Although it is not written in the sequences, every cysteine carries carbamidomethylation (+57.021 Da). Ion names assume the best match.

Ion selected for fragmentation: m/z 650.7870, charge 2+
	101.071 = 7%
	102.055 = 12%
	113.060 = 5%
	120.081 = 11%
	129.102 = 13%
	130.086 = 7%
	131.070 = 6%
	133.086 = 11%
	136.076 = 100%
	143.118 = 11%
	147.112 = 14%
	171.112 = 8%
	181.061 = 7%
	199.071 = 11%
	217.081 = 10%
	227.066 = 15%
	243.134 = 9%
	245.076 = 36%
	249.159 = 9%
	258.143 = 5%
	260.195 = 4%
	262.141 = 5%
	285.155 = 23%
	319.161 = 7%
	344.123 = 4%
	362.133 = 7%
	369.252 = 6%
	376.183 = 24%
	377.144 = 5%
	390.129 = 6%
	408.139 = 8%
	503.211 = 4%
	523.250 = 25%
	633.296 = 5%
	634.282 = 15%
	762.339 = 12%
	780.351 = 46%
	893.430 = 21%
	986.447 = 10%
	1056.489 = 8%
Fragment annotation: {"y1 +K": 147.112, "y2 +D": 262.141, "y3 +G": 319.161, "y4 +G": 376.183, "y5 +F": 523.250, "y7 +EQ": 780.351, "y8 +L": 893.430, "y9 +Y": 1056.489, "b2 +ED": 245.076, "b3 +Y": 408.139, "y1-18": 129.102, "y1-17": 130.086, "y6-18": 633.296, "y6-17": 634.282, "y7-18": 762.339, "b2-18": 227.066, "b3-18": 390.129, "b4-18": 503.211, "a1": 102.055, "a2": 217.081, "int(LE)": 243.134, "int(FGGD)": 377.144, "imm Q": 101.071, "imm F": 120.081, "imm Y": 136.076}
Top candidate: EDYLEQFGGDK, 99%
Modified residues: none
Precursor error: -1.9 ppm
Backbone bonds with an ion: 8 of 10
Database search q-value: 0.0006

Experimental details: Digestion: trypsin. Acquired on Q Exactive HF with HCD.